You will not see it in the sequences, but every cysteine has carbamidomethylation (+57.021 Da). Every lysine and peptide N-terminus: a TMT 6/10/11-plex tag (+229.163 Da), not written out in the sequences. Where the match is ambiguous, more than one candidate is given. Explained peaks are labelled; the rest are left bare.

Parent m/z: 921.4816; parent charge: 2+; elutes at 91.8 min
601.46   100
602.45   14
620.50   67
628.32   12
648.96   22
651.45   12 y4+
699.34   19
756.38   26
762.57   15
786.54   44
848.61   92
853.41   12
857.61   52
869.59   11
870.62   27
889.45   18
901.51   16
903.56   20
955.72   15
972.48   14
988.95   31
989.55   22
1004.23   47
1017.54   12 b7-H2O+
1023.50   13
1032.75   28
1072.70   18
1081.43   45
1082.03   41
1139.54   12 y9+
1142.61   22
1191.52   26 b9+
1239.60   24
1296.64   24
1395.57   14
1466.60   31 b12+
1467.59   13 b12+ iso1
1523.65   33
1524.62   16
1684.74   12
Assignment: CLAENSMGVSSTK (90%)
Mods: only the fixed ones | Chemical formula: C70[13C]8H134N18[15N]2O26S2 | Precursor mass error: +3.1 ppm | Matched intensity: 10% | Source protein: Obscurin (Obscn, A2AAJ9) | Measured neutral mass: 1840.949 Da | Order not fixed by the main ion series: C1-E4, N5-V9, S10-T12

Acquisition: The biological source of the sample is Mus musculus. The digest was prepared with trypsin. Which instrument and fragmentation? Orbitrap Fusion Lumos and CID. Fragment tolerance: 0.5 m/z.